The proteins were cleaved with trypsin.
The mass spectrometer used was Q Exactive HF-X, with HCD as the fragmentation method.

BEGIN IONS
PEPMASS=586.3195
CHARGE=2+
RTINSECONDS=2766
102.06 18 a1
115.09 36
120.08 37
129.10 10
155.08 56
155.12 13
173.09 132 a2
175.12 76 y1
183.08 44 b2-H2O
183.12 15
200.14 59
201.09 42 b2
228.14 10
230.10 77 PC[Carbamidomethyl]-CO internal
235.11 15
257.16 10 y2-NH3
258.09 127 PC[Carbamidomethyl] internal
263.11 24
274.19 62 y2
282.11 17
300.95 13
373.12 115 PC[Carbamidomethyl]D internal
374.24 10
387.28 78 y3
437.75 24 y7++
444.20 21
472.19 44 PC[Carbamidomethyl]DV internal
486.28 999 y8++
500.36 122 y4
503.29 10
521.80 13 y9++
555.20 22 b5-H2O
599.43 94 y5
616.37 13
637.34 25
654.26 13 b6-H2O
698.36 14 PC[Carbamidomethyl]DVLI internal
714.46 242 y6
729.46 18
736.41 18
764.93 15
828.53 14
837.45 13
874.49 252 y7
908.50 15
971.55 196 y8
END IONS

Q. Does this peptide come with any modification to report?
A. Yes, as follows: carbamidomethylation on C4.

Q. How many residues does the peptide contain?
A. 10 residues long.

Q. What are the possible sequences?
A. EAPC[Carbamidomethyl]DVLIVR - confident
Probably co-isolated: FDATVEVAYR (2+), giving b2 (263.11), y5 (637.34), y6 (736.41), y7 (837.45), y8 (908.50)